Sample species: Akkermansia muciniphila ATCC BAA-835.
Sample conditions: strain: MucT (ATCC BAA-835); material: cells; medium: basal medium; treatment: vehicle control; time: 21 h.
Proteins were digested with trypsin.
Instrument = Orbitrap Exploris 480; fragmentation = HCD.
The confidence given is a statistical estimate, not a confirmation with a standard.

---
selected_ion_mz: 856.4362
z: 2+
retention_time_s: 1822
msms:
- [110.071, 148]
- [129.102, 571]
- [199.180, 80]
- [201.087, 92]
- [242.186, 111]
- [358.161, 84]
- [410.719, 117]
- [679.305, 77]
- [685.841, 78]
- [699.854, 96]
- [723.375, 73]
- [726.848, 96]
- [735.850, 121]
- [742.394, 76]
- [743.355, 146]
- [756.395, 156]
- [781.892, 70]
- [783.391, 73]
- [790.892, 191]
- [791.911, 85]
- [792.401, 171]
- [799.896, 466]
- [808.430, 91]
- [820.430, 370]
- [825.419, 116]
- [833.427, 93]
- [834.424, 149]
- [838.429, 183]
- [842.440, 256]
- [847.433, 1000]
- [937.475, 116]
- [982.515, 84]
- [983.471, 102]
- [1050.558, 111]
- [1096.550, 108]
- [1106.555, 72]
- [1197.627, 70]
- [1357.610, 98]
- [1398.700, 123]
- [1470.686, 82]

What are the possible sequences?
EALGGSFLETGREAFK - 99%

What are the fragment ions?
y(7) (808.430); y(8) (937.475); y(9) (1050.558); y(10) (1197.627); y(13) (1398.700); y(13)^2 (699.854); y(14)^2 (756.395); y(15)^2 (791.911); b(2) (201.087); b(15)^2 (783.391); y(1)-H2O (129.102); precursor-H2O^2 (847.433)

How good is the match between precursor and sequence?
The calculated m/z is 856.4361, so the error is +0.1 ppm.

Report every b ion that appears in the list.
b2 and b15.

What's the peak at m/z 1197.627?
For m/z 1197.627, the assignment is y(10): the last 10 residues (FLETGREAFK), charge 1+.

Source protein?
Enoyl-[acyl-carrier-protein] reductase [NADH] (Amuc_1642, B2UM18), residues 102 to 117.